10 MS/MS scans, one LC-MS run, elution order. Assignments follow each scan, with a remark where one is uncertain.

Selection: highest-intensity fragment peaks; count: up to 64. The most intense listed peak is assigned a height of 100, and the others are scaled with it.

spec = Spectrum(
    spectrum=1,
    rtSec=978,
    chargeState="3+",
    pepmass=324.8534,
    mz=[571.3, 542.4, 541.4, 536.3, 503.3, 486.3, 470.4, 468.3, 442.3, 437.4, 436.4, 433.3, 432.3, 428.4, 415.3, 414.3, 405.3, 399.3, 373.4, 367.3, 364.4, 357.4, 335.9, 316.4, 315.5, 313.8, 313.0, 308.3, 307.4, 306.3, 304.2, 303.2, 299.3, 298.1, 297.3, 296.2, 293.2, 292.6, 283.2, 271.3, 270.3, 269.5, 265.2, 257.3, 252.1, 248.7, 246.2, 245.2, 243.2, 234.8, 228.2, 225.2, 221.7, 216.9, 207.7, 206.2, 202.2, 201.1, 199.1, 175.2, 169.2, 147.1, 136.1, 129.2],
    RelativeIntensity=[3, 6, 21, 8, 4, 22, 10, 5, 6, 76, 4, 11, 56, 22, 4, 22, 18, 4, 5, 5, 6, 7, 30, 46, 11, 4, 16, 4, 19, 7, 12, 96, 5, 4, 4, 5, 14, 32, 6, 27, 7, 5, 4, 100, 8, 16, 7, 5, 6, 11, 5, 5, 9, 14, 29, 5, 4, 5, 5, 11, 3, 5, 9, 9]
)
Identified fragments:
| m/z | ion |
|---|---|
| 175.2 | y1 |
| 246.2 | y2 |
| 303.2 | y3 |
| 432.3 | y4 |
| 216.9 | y4^2 |
| 503.3 | y5 |
| 252.1 | y5^2 |
| 373.4 | y7^2 |
| 437.4 | y8^2 |
| 470.4 | b4 |
| 541.4 | b5 |
| 271.3 | b5^2 |
| 335.9 | b6^2 |
| 414.3 | y4-18 |
| 433.3 | y4+i |
| 542.4 | b5+i |
Candidates:
#1 VKQ[Deamidated]LAEGAR (confidence 98%)
Error: -1.7 ppm

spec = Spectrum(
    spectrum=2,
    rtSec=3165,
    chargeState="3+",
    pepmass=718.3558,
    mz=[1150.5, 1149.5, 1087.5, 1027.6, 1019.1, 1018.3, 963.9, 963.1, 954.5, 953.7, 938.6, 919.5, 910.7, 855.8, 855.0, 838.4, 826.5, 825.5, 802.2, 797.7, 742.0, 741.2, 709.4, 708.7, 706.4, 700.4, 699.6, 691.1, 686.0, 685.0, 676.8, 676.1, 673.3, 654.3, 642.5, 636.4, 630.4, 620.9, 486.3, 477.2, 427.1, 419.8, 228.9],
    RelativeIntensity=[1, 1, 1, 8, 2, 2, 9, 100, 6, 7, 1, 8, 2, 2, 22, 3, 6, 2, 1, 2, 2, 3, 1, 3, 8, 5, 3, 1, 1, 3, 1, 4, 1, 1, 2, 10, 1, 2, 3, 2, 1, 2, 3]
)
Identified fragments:
| m/z | ion |
|---|---|
| 486.3 | y4 |
| 838.4 | y7 |
| 419.8 | y7^2 |
| 620.9 | y10^2 |
| 685.0 | y11^2 |
| 741.2 | y12^2 |
| 826.5 | y14^2 |
| 855.0 | y15^2 |
| 919.5 | y16^2 |
| 963.1 | y17^2 |
| 1027.6 | y18^2 |
| 228.9 | b2 |
| 636.4 | y17-18^3 |
| 825.5 | b15-18^2 |
Candidates:
#1 VESEGGLIQTWN[Deamidated]SQHPELK (confidence 95%)
Error: +0.9 ppm

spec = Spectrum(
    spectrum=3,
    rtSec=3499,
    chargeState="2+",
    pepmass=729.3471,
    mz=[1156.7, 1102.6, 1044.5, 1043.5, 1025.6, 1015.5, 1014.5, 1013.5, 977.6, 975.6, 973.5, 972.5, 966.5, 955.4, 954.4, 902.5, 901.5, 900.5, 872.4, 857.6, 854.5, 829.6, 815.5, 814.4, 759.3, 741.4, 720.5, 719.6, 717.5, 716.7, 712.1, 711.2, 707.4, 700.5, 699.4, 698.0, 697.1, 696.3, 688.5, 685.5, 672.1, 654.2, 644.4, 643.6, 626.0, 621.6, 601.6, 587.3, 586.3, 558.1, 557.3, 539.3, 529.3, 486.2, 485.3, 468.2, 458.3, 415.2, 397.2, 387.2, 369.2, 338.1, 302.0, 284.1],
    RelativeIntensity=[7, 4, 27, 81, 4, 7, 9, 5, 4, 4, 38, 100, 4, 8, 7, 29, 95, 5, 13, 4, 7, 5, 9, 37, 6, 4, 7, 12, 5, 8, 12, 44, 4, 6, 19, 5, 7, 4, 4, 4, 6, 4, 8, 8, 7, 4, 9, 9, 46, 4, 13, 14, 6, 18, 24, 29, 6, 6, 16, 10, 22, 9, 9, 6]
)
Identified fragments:
| m/z | ion |
|---|---|
| 338.1 | y2 |
| 485.3 | y3 |
| 586.3 | y4 |
| 699.4 | y5 |
| 814.4 | y6 |
| 901.5 | y7 |
| 972.5 | y8 |
| 1043.5 | y9 |
| 1156.7 | y10 |
| 302.0 | b3 |
| 415.2 | b4 |
| 486.2 | b5 |
| 557.3 | b6 |
| 644.4 | b7 |
| 759.3 | b8 |
| 872.4 | b9 |
| 954.4 | y8-18 |
| 1025.6 | y9-18 |
| 284.1 | b3-18 |
| 397.2 | b4-18 |
| 539.3 | b6-18 |
| 741.4 | b8-18 |
| 854.5 | b9-18 |
| 1102.6 | b11-18 |
| 387.2 | a4 |
| 458.3 | a5 |
| 529.3 | a6 |
| 468.2 | b5-18 or y3-17 |
| 558.1 | b6+i |
| 587.3 | y4+i |
| 700.5 | y5+i |
| 815.5 | y6+i |
| 902.5 | y7+i |
| 1044.5 | y9+i |
Candidates:
#1 EGDIAASDITFYR (confidence 99%)
Error: -2.6 ppm

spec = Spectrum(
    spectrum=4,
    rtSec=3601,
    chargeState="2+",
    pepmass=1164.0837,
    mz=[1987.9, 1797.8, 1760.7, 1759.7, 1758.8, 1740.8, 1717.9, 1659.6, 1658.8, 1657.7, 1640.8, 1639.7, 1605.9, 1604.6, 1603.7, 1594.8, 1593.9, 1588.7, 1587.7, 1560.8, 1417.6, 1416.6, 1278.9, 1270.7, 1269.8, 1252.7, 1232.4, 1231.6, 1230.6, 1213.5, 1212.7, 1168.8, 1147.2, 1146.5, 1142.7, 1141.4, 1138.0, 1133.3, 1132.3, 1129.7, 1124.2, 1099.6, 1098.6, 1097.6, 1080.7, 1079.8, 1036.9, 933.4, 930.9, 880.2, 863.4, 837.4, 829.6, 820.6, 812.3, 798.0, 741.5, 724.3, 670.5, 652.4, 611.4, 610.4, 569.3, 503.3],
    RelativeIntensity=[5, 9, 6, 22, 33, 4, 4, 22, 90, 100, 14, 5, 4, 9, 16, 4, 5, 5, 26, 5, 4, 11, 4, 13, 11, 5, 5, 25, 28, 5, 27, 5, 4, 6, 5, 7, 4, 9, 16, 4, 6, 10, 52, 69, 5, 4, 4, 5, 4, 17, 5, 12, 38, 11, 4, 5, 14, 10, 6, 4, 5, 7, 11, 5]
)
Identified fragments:
| m/z | ion |
|---|---|
| 610.4 | y5 |
| 724.3 | y6 |
| 837.4 | y7 |
| 1097.6 | y9 |
| 1269.8 | y11 |
| 1416.6 | y12 |
| 1560.8 | y14 |
| 1657.7 | y15 |
| 829.6 | y15^2 |
| 1758.8 | y16 |
| 880.2 | y16^2 |
| 569.3 | b6 |
| 670.5 | b7 |
| 1230.6 | b13 |
| 1603.7 | b16 |
| 1717.9 | b17 |
| 1252.7 | y11-17 |
| 1639.7 | y15-18 |
| 1640.8 | y15-17 |
| 820.6 | y15-18^2 |
| 1740.8 | y16-18 |
| 652.4 | b7-18 |
| 1142.7 | b12-17 |
| 1212.7 | b13-18 |
| 1098.6 | y9+i |
| 1231.6 | b13+i |
| 1417.6 | y12+i |
| 1604.6 | b16+i |
| 1658.8 | y15+i |
| 1759.7 | y16+i |
Candidates:
#1 VAVAN[Deamidated]ITPGSM[Oxidation]TAPYLNTQSFK (confidence 80%)

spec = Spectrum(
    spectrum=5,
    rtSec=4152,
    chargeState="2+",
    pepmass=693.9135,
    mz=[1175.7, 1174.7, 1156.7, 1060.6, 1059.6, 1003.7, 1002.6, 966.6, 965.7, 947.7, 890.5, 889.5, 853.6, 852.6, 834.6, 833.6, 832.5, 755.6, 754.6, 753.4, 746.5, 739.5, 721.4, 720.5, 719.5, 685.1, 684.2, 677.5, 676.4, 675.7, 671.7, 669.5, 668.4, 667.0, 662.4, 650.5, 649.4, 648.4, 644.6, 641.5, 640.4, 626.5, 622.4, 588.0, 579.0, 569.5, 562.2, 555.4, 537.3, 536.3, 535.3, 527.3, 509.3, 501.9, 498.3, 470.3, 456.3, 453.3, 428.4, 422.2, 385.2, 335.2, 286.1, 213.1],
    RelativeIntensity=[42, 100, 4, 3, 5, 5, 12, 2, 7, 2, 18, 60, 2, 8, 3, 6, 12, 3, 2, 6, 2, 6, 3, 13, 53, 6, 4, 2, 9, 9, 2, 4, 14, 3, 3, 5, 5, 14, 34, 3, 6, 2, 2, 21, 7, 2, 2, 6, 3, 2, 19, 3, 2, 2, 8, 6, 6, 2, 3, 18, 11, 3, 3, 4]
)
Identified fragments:
| m/z | ion |
|---|---|
| 335.2 | y3 |
| 422.2 | y4 |
| 535.3 | y5 |
| 648.4 | y6 |
| 719.5 | y7 |
| 832.5 | y8 |
| 889.5 | y9 |
| 1002.6 | y10 |
| 501.9 | y10^2 |
| 1059.6 | y11 |
| 1174.7 | y12 |
| 588.0 | y12^2 |
| 644.6 | y13^2 |
| 213.1 | b2 |
| 385.2 | b4 |
| 498.3 | b5 |
| 555.4 | b6 |
| 668.4 | b7 |
| 739.5 | b8 |
| 852.6 | b9 |
| 965.7 | b10 |
| 1156.7 | y12-18 |
| 537.3 | b6-18 |
| 650.5 | b7-18 |
| 947.7 | b10-18 |
| 470.3 | a5 |
| 527.3 | a6 |
| 640.4 | a7 |
| 685.1 | prec-18^2 |
| 536.3 | y5+i |
| 649.4 | y6+i |
| 669.5 | b7+i |
| 720.5 | y7+i |
| 833.6 | y8+i |
| 853.6 | b9+i |
| 890.5 | y9+i |
| 966.6 | b10+i |
| 1003.7 | y10+i |
| 1060.6 | y11+i |
| 1175.7 | y12+i |
Candidates:
#1 VIN[Deamidated]GLGIAILSTSK (confidence 98%)
Error: -0.4 ppm

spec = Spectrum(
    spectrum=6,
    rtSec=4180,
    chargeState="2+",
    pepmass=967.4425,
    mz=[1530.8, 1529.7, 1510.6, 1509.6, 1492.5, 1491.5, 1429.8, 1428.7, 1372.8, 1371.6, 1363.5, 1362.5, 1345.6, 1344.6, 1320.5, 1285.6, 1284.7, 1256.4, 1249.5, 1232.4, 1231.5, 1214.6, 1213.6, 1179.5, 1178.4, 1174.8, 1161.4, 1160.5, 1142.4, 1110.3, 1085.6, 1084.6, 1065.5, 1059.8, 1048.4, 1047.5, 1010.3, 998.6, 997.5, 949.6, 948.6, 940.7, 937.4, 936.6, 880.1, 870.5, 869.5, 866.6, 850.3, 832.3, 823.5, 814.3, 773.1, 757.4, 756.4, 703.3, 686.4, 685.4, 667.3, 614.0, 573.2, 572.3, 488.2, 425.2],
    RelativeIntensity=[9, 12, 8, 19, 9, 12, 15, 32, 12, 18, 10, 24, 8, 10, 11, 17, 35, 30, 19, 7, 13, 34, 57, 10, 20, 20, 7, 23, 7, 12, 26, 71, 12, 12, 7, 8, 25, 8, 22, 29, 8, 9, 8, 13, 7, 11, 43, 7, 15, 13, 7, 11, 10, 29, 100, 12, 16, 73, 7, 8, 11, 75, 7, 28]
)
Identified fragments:
| m/z | ion |
|---|---|
| 425.2 | y3 |
| 572.3 | y4 |
| 685.4 | y5 |
| 756.4 | y6 |
| 869.5 | y7 |
| 997.5 | y8 |
| 1084.6 | y9 |
| 1213.6 | y10 |
| 1284.7 | y11 |
| 1371.6 | y12 |
| 1428.7 | y13 |
| 1529.7 | y14 |
| 866.6 | y16^2 |
| 850.3 | b9 |
| 937.4 | b10 |
| 1065.5 | b11 |
| 1178.4 | b12 |
| 1249.5 | b13 |
| 1362.5 | b14 |
| 1509.6 | b15 |
| 667.3 | y5-18 |
| 488.2 | b5-18 |
| 703.3 | b8-18 |
| 832.3 | b9-18 |
| 1160.5 | b12-18 |
| 1231.5 | b13-18 |
| 1344.6 | b14-18 |
| 573.2 | y4+i |
| 757.4 | y6+i |
| 870.5 | y7+i |
| 998.6 | y8+i |
| 1085.6 | y9+i |
| 1179.5 | b12+i |
| 1214.6 | y10+i |
| 1285.6 | y11+i |
| 1345.6 | b14-18+i |
| 1363.5 | b14+i |
| 1372.8 | y12+i |
| 1429.8 | y13+i |
| 1510.6 | b15+i |
| 1530.8 | y14+i |
Candidates:
#1 SN[Deamidated]SDTGSAESQIALFSYR (confidence 90%)
Error: +0.2 ppm

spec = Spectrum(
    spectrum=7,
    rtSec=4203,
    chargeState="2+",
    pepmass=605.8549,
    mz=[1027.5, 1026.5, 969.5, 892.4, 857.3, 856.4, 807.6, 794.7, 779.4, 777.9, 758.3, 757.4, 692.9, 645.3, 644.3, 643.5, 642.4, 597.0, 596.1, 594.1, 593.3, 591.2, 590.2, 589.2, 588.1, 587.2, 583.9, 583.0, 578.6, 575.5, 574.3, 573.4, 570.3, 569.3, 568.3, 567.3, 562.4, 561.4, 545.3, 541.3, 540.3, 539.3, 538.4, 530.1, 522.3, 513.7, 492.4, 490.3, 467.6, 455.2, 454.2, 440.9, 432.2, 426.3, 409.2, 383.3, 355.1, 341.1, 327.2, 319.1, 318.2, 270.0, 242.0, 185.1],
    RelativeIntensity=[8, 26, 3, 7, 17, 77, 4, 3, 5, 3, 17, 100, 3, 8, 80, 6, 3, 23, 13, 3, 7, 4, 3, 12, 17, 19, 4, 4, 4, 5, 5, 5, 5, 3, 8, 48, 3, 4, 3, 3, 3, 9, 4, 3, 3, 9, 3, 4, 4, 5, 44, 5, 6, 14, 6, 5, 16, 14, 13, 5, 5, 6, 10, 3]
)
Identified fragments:
| m/z | ion |
|---|---|
| 432.2 | y4 |
| 644.3 | y6 |
| 757.4 | y7 |
| 856.4 | y8 |
| 969.5 | y9 |
| 1026.5 | y10 |
| 513.7 | y10^2 |
| 570.3 | y11^2 |
| 185.1 | b2 |
| 242.0 | b3 |
| 355.1 | b4 |
| 454.2 | b5 |
| 567.3 | b6 |
| 779.4 | b8 |
| 892.4 | b9 |
| 530.1 | y5-17 |
| 327.2 | a4 |
| 426.3 | a5 |
| 539.3 | a6 |
| 597.0 | prec-18^2 |
| 455.2 | b5+i |
| 568.3 | b6+i |
| 645.3 | y6+i |
| 758.3 | y7+i |
| 857.3 | y8+i |
| 1027.5 | y10+i |
Candidates:
#1 AIGLVLPN[Deamidated]LN[Deamidated]GK (confidence 98%)
Error: -1.4 ppm

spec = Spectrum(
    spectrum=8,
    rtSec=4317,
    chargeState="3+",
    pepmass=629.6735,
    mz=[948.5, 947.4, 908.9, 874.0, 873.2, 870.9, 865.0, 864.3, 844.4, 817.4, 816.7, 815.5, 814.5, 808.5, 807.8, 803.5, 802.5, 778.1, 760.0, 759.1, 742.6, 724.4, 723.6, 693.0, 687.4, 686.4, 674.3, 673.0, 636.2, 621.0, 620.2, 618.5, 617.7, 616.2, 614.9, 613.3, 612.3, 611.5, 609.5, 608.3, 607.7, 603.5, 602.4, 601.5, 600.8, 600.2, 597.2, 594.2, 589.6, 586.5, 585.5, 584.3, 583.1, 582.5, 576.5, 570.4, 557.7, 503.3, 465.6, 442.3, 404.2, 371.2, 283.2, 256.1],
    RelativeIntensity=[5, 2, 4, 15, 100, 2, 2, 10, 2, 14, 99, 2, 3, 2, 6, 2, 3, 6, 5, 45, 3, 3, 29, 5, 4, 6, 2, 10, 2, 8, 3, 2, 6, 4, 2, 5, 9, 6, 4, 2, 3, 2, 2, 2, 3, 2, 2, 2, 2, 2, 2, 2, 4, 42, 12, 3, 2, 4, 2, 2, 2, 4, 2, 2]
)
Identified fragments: nothing assigned
Candidates: unassigned

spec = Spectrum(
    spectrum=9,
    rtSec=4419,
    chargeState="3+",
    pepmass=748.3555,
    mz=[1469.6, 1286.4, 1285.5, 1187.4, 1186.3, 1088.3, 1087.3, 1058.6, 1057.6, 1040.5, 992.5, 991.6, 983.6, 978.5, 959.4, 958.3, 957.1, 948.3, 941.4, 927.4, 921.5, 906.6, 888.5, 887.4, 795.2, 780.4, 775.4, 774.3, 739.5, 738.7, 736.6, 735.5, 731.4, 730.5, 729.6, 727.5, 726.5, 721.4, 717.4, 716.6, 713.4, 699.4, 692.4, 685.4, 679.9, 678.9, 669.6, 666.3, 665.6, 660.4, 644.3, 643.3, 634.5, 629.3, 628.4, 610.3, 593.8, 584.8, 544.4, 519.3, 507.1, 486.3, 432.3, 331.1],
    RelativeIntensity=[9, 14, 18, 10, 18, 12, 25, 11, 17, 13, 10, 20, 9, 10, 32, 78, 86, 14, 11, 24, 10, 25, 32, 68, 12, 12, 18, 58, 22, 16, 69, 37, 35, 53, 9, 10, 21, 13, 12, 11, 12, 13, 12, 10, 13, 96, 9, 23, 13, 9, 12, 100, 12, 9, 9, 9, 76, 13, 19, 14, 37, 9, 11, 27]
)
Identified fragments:
| m/z | ion |
|---|---|
| 331.1 | y3 |
| 432.3 | y4 |
| 660.4 | y6 |
| 774.3 | y7 |
| 887.4 | y8 |
| 1285.5 | y12 |
| 991.6 | y18^2 |
| 941.4 | y9-17 |
| 775.4 | y7+i |
| 888.5 | y8+i |
| 1286.4 | y12+i |
Candidates:
#1 Q[Deamidated]MFEAEGYEVVAINDLTSPK as its M+1 isotope (confidence 60%)
#2 QMFEAEGYEVVAIN[Deamidated]DLTSPK as its M+1 isotope (confidence 20%)

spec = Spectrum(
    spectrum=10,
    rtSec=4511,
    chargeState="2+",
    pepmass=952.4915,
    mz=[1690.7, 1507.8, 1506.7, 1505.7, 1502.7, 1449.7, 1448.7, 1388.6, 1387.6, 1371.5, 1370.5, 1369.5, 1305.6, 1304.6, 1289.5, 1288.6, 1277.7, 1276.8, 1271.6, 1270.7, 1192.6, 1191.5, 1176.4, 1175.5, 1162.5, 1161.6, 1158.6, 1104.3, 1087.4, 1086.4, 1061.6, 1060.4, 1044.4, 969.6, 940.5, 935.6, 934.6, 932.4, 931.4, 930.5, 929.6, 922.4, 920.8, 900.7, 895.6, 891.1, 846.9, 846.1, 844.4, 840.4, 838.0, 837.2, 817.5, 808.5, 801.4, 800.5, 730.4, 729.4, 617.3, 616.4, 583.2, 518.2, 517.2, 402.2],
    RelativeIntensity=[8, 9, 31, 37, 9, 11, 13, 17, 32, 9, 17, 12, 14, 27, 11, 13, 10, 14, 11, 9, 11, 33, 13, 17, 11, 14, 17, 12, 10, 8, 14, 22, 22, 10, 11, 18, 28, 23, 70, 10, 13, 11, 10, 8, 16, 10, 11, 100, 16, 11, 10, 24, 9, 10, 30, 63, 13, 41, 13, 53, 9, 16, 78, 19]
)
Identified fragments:
| m/z | ion |
|---|---|
| 402.2 | y4 |
| 517.2 | y5 |
| 616.4 | y6 |
| 729.4 | y7 |
| 800.5 | y8 |
| 1060.4 | y10 |
| 1161.6 | y11 |
| 1276.8 | y12 |
| 1448.7 | y14 |
| 1505.7 | y15 |
| 817.5 | y16^2 |
| 846.1 | y17^2 |
| 895.6 | y18^2 |
| 844.4 | b9 |
| 1104.3 | b11 |
| 1175.5 | b12 |
| 1288.6 | b13 |
| 1387.6 | b14 |
| 1502.7 | b15 |
| 1086.4 | b11-18 |
| 1087.4 | b11-17 |
| 1271.6 | b13-17 |
| 1370.5 | b14-17 |
| 518.2 | y5+i |
| 617.3 | y6+i |
| 730.4 | y7+i |
| 801.4 | y8+i |
| 1061.6 | y10+i |
| 1162.5 | y11+i |
| 1176.4 | b12+i |
| 1277.7 | y12+i |
| 1289.5 | b13+i |
| 1371.5 | b14-17+i |
| 1388.6 | b14+i |
| 1449.7 | y14+i |
| 1506.7 | y15+i |
Candidates:
#1 NVGQGGDDTLFALVN[Deamidated]GVVK (confidence 98%)
Error: -0.1 ppm

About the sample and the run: Digest: trypsin. The instrument in this experiment was LTQ Orbitrap Velos; ions were fragmented by CID. MS2 resolution: low (0.5 m/z tolerance).